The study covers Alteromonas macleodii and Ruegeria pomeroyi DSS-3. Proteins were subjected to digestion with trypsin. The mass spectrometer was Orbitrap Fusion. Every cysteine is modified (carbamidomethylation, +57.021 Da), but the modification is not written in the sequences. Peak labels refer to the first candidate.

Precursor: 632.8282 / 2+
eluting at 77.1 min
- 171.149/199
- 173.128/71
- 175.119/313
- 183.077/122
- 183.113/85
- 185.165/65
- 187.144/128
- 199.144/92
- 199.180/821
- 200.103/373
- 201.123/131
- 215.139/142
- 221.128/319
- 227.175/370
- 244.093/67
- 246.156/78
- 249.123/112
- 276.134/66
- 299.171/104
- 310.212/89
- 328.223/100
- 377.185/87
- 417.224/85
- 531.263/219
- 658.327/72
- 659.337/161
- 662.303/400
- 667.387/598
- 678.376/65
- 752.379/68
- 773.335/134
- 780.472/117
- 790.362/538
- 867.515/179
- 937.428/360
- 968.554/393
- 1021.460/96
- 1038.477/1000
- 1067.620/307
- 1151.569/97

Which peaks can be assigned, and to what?
y1 = 175.119 | IT-CO internal = 187.144 | a2 = 199.180 | IT internal = 215.139 | TF-CO internal = 221.128 | b2 = 227.175 | TF internal = 249.123 | FQ internal = 276.134 | b3-H2O = 310.212 | b3 = 328.223 | y3 = 417.224 | y4 = 531.263 | y5 = 662.303 | y6-NH3 = 773.335 | y6 = 790.362 | y7 = 937.428 | y8-NH3 = 1021.460 | y8 = 1038.477 | y9 = 1151.569

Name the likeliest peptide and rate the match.
IITFQMNQNR
Assignment confidence: 0.99

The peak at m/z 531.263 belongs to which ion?
The ion observed at m/z 531.263 is y4. It represents the last 4 residues (NQNR), charge 1+.